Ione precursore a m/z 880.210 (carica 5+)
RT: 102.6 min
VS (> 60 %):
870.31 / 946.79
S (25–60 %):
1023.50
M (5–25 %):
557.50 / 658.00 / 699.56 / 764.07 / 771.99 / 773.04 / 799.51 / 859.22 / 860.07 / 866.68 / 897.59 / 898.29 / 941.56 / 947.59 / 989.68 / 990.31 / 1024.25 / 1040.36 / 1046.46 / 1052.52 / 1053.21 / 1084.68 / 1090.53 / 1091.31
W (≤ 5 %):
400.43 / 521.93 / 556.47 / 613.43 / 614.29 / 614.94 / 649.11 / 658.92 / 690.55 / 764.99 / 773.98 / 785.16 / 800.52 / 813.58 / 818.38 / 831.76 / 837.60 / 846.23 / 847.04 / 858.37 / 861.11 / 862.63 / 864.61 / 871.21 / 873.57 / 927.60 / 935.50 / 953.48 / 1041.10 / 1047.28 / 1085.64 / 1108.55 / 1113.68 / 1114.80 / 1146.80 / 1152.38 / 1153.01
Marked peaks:
b10²⁺	658.00
b12²⁺	773.04
b5	799.51
y10-H2O	1046.46
b3	556.47
y10-H2O iso1	1047.28
b4	613.43
b6	927.60
b5 iso1	800.52
b8	1113.68
b8 iso1	1114.80
Call: [+229.1629]-NVLGWQDANSTEFDPTTSHPVVVDMPEHNPGQM[+15.9949]GGTMR - low; [+229.1629]-NVLGWQDANSTEFDPTTSHPVVVDMPEHNPGQMGGTM[+15.9949]R - very low; [+229.1629]-NVLGWQDANSTEFDPTTSHPVVVDM[+15.9949]PEHNPGQMGGTMR - very low
The site of the modification is ambiguous.
From protein: CTP synthase 1 (CTPS1, P17812); Species: Homo sapiens

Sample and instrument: Derived from Homo sapiens. Sample conditions: material: GFP-trap pulldown from cultured cells; treatment: GFP-trap pull-down; method: TMT 10plex, high-pH fractionated, SPS-MS3, Proteome Discoverer result file. The protease used was trypsin. MS/MS fragmentation: CID. Fragment tolerance: 0.5 m/z.